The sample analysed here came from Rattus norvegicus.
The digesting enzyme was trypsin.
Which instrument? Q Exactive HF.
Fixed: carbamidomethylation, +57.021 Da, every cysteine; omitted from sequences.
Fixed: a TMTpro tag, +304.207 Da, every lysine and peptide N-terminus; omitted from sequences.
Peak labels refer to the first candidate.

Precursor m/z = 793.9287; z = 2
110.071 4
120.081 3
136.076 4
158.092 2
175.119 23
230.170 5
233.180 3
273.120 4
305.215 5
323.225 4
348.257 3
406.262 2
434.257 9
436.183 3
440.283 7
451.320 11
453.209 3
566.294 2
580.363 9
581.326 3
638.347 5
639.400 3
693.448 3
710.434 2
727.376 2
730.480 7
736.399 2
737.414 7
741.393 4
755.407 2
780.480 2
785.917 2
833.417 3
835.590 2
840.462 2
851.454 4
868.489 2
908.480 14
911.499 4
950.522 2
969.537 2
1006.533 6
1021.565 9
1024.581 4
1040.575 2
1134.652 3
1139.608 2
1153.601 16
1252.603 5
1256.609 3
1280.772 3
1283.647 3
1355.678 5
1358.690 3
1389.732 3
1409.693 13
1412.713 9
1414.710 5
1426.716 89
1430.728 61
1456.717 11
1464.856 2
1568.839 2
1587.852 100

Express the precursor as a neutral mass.
The value is 1585.843 Da, the product of (m/z − 1.00728) and 2.

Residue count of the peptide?
Peptide length = 11 residues.

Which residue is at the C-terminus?
That is arginine (R).

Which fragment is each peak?
ion	m/z
y1 +R	175.119
y3 +YD	453.209
y4 +I	566.294
y6 +GL	736.399
y9 +GVN	1006.533
y10 +F	1153.601
b1 +E	434.257
b2 +F	581.326
b3 +G	638.347
b4 +V	737.414
b5 +N	851.454
b6 +G	908.480
b7 +L	1021.565
b8 +I	1134.652
y1-NH3	158.092
y2-NH3	273.120
y3-NH3	436.183
y7-NH3	833.417
a1	406.262
F immonium	120.081
Y immonium	136.076
whole tag	305.215

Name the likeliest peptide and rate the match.
EFGVNGLIYDR
Match probability: 99%

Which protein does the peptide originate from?
Glycerophosphocholine phosphodiesterase GPCPD1 (Gpcpd1, Q80VJ4), residues 600 to 610; number of other genes with the same peptide: 1.

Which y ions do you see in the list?
y1, y3, y4, y6, y9 and y10.

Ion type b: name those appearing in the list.
b1, b2, b3, b4, b5, b6, b7 and b8.

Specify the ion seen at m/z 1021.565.
The identity of the m/z 1021.565 peak is b7: the first 7 residues (EFGVNGL), charge 1+.